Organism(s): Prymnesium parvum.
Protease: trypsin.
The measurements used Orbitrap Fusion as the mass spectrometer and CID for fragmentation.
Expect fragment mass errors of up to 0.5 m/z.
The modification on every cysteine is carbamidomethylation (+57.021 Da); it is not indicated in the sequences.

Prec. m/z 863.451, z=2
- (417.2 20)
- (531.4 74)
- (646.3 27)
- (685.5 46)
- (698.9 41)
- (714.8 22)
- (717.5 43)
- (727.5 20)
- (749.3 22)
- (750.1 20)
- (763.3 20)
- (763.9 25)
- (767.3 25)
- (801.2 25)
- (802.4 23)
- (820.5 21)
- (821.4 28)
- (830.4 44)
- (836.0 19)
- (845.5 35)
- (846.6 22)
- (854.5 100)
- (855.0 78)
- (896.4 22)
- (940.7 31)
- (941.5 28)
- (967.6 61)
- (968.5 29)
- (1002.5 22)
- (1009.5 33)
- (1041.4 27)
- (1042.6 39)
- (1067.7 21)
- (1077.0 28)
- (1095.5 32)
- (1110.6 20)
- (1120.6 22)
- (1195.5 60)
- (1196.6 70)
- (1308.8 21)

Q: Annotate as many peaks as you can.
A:
- 531.4: y5
- 646.3: y6
- 698.9: y13++
- 717.5: y7
- 763.3: y14++
- 830.4: y8
- 854.5: prec-H2O++
- 896.4: b8
- 967.6: y9
- 968.5: y9 13C
- 1009.5: b9
- 1095.5: y10
- 1195.5: b11
- 1196.6: y11
- 1308.8: b12 or y12-NH3

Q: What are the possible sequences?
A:
* SLEAETQHLADLSALK (prob. 99%)

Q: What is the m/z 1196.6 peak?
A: The ion y11 gives the peak at m/z 1196.6; it corresponds to the last 11 residues (TQHLADLSALK), charge 1+.